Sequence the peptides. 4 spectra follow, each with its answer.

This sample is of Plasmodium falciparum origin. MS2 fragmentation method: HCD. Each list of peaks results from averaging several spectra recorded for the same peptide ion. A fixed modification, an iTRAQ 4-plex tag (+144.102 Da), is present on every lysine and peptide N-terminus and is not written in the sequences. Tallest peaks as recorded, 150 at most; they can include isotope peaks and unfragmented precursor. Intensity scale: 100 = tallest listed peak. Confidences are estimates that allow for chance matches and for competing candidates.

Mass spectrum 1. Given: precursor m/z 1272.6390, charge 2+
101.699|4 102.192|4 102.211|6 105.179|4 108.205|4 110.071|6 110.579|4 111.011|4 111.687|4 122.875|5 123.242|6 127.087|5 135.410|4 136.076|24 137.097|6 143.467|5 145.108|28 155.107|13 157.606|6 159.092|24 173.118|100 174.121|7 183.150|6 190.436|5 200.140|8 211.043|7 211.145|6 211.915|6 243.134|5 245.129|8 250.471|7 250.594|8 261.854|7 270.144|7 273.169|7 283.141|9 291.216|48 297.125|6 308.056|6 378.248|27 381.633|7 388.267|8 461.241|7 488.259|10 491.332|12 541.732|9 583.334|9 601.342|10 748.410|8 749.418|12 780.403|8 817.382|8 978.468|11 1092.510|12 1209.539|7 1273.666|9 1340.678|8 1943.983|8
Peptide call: QQSLFDDNIFNLSEEELSK
Posterior probability: 99%
Other candidates: none
Elemental formula: C106[13C]6H174N26[15N]2O39
Ion assignments: 145.108 intact tag, 273.169 b1, 291.216 y1, 378.248 y2, 488.259 b3, 491.332 y3, 583.334 b4-H2O, 601.342 b4, 748.410 b5, 749.418 y5, 978.468 b7, 1092.510 b8

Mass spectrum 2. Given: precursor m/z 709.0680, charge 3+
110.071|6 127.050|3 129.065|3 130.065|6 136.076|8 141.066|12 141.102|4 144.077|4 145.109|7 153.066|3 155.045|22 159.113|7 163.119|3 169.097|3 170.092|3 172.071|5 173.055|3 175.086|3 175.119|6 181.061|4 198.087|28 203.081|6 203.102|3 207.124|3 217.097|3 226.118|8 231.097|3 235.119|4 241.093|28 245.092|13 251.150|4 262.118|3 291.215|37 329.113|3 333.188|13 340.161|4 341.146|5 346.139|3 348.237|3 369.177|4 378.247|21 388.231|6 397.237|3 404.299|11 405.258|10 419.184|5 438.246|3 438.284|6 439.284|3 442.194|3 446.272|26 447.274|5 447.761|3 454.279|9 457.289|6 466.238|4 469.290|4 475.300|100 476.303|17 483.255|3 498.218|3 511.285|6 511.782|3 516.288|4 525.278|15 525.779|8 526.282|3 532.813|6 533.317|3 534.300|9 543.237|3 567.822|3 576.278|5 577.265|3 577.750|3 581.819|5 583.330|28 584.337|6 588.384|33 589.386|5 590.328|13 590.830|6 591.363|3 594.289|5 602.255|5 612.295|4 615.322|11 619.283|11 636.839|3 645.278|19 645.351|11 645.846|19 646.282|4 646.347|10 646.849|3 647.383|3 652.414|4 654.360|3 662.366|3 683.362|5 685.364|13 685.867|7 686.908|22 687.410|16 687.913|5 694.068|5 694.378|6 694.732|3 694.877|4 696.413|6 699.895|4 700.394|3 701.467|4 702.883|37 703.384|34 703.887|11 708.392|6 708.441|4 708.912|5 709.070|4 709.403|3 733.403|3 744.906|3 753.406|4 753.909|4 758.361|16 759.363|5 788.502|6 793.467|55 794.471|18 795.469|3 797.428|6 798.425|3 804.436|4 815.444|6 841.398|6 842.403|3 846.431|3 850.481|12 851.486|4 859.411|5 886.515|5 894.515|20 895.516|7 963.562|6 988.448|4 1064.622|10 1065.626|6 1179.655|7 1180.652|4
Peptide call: NLQDLSPHIIGPIEYK
Posterior probability: 99%
Other candidates: none
Elemental formula: C92[13C]6H157N23[15N]2O27
Ion assignments: 110.071 immonium H, 136.076 immonium Y, 145.109 intact tag, 291.215 y1, 388.231 y5-H2O(2+), 397.237 y5(2+), 454.279 y2, 525.278 b8(2+), 525.779 b8(2+)+i, 526.282 b8(2+)+2i, 581.819 b9(2+), 583.330 y3, 584.337 y3+i, 615.322 b4, 696.413 y4, 709.070 p(3+), 709.403 p(3+)+i, 793.467 y5, 794.471 y5+i, 795.469 y5+2i, 797.428 b6-H2O, 798.425 b6-H2O+i, 815.444 b6, 850.481 y6, 851.486 y6+i, 963.562 y7

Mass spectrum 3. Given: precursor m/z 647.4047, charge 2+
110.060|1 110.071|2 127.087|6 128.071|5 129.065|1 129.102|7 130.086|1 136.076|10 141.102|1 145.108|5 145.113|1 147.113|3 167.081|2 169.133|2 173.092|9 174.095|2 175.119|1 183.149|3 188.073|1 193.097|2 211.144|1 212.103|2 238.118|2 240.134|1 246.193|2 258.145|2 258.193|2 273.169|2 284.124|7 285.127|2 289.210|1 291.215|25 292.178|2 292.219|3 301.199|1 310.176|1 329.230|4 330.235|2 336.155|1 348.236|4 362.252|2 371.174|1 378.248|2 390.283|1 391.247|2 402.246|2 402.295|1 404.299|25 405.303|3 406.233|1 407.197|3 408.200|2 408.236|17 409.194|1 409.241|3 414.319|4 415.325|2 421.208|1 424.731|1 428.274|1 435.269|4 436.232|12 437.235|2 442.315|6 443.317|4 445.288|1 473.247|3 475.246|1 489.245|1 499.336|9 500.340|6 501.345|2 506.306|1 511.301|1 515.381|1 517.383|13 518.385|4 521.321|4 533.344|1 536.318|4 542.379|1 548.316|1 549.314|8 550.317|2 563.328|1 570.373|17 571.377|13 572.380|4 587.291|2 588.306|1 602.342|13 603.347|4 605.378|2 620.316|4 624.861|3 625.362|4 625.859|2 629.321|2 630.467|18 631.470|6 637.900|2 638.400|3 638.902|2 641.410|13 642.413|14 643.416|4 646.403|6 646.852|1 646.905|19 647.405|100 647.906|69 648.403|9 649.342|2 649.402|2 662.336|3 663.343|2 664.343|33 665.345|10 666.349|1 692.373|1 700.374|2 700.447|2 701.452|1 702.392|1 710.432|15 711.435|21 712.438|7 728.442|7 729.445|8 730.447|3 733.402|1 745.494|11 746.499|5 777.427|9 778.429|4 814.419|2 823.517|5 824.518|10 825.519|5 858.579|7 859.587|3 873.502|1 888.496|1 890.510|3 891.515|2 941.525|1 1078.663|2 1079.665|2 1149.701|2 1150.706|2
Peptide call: SGFLDLLLK
Posterior probability: 99%
Other candidates: none
Elemental formula: C56[13C]6H104N12[15N]2O15
Ion assignments: 145.108 intact tag, 291.215 y1, 292.219 y1+i, 404.299 y2, 405.303 y2+i, 408.236 a3, 409.241 a3+i, 436.232 b3, 437.235 b3+i, 517.383 y3, 518.385 y3+i, 521.321 a4, 549.314 b4, 550.317 b4+i, 630.467 y4, 631.470 y4+i, 638.400 p-H2O(2+), 638.902 p-H2O(2+)+i, 647.405 p(2+), 647.906 p(2+)+i, 648.403 p(2+)+2i, 664.343 b5, 665.345 b5+i, 666.349 b5+2i, 745.494 y5, 746.499 y5+i, 777.427 b6, 778.429 b6+i, 858.579 y6, 859.587 y6+i, 890.510 b7, 891.515 b7+i

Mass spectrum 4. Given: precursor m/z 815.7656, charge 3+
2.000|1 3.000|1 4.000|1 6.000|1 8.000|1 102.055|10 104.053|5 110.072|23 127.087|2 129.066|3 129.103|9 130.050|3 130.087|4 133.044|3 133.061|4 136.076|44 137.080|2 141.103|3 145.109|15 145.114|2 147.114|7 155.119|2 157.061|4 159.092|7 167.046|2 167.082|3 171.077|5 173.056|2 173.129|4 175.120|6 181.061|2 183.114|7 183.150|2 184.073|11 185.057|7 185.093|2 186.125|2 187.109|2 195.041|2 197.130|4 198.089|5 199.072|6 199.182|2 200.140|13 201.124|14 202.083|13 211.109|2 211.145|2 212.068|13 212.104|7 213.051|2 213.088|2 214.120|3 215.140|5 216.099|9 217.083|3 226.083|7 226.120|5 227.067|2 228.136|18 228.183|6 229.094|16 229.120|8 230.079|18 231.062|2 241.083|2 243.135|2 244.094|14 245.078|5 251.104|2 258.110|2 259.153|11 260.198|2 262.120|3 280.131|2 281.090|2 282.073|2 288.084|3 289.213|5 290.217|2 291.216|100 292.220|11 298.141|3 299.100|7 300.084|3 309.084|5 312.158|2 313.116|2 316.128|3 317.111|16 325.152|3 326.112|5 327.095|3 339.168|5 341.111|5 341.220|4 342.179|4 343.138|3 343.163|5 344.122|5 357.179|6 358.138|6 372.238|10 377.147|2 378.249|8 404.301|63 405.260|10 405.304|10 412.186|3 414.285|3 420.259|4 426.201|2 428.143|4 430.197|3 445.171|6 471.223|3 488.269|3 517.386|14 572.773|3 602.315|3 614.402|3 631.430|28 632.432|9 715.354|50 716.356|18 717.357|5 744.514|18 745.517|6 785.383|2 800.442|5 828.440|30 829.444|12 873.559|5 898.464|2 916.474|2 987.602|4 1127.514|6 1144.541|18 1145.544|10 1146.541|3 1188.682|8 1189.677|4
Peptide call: NIDNNISNDISNNEINIIK
Posterior probability: 99%
Other candidates: none
Elemental formula: C97[13C]6H173N29[15N]2O37
Ion assignments: 102.055 immonium E, 145.109 intact tag, 173.129 internal-IS-CO, 183.114 internal-IS-H2O, 184.073 internal-SN-H2O, 200.140 internal-NI-CO, 201.124 internal-IS, 202.083 internal-SN, 215.140 internal-EI-CO, 216.099 internal-NE-CO, 226.083 internal-NE-H2O, 228.136 internal-NI, 229.094 internal-NN, 229.120 internal-ID, 230.079 internal-DN, 243.135 internal-EI, 244.094 internal-NE, 259.153 b1, 291.216 y1, 292.220 y1+i, 299.100 internal-SND-H2O, 316.128 internal-SNN, 317.111 internal-SND, 339.168 internal-NEI-H2O, 341.220 internal-INI, 342.179 internal-NNI, 343.163 internal-IDN, 344.122 internal-DNN, 357.179 internal-NEI, 358.138 internal-NNE, 372.238 b2, 404.301 y2, 405.304 y2+i, 430.197 internal-ISND, 445.171 internal-SNNE, 471.223 internal-NNEI, 517.386 y3, 614.402 y4-NH3, 631.430 y4, 632.432 y4+i, 715.354 b5, 716.356 b5+i, 717.357 b5+2i, 744.514 y5, 745.517 y5+i, 800.442 a6, 828.440 b6, 829.444 b6+i, 873.559 y6, 987.602 y7, 1127.514 b9-NH3, 1144.541 b9, 1145.544 b9+i, 1146.541 b9+2i, 1188.682 y9, 1189.677 y9+i